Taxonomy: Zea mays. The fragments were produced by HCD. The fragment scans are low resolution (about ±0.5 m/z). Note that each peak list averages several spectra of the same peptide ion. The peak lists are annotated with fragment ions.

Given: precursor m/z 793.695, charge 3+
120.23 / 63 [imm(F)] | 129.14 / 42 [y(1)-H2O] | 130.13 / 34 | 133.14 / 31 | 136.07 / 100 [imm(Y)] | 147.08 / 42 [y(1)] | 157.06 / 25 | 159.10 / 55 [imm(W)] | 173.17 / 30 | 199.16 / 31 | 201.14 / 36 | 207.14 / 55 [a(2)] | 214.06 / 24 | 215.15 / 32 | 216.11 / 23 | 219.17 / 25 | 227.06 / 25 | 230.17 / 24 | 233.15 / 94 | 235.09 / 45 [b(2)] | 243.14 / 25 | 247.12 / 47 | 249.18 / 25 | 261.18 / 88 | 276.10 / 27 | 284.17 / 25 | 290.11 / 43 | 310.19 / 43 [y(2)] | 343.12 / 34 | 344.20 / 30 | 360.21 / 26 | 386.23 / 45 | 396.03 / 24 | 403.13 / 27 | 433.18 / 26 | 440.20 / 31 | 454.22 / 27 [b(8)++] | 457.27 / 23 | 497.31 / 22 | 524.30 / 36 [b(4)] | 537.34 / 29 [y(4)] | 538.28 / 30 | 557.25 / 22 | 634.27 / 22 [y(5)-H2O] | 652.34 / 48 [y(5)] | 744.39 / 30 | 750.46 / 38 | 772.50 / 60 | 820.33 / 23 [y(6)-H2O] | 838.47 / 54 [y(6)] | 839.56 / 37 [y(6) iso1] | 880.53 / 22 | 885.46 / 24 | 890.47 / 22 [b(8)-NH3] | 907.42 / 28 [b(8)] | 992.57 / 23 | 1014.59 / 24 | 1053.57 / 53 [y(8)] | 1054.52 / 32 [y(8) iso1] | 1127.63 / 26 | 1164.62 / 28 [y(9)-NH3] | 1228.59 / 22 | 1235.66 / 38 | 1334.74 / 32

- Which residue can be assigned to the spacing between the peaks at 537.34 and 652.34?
  The match is aspartate (D): gap 115.00, residue mass 115.03.

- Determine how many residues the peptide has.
  Number of residues: 20.

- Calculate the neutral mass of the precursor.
  (m/z − 1.00728) × 3 = 2378.063 Da.

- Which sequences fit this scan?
  AYC(cam)EIGNVGSFQSQWDNLYK
How sure: 0.99
Other contenders: none in contention

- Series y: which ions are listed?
  y1, y2, y4, y5, y6 and y8.

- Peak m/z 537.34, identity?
  The ion y(4) accounts for m/z 537.34: the last 4 residues (NLYK), charge 1+.

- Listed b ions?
  b2, b4 and b8.

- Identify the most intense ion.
  Peak at m/z 136.07, assigned imm(Y): the immonium ion of tyrosine.